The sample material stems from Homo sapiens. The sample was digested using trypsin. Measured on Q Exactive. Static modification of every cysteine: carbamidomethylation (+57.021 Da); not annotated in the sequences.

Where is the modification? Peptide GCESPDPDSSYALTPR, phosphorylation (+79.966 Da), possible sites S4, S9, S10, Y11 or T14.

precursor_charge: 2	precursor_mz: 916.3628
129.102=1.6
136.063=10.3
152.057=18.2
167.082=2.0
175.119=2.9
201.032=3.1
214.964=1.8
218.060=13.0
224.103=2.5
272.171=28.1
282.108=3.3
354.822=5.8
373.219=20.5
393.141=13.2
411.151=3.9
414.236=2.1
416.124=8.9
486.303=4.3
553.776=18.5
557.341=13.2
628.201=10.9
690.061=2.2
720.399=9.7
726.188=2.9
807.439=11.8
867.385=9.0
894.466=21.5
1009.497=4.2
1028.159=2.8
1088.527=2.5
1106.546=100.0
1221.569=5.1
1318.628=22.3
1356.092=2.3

Evidence: y8 at 894.466, y10 at 1106.546 and y12 at 1318.628. Fits S4. Does not fit S9. y8 at 894.466, y10 at 1106.546 and y12 at 1318.628: consistent with S4, not with S10. Judged by y8 at 894.466, y10 at 1106.546 and y12 at 1318.628, the fit is to S4 and not to Y11. The modified residue is S4: GCES(+79.97)PDPDSSYALTPR.

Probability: 99%
Marked peaks:
mz,ion
175.12,y1
272.17,y2
373.22,y3
486.30,y4
557.34,y5
720.40,y6
807.44,y7
894.47,y8
1009.50,y9
1106.55,y10
553.78,y10++
1221.57,y11
1318.63,y12
218.06,b2
1088.53,y10-H2O
416.12,b4-H3PO4
628.20,b6-H3PO4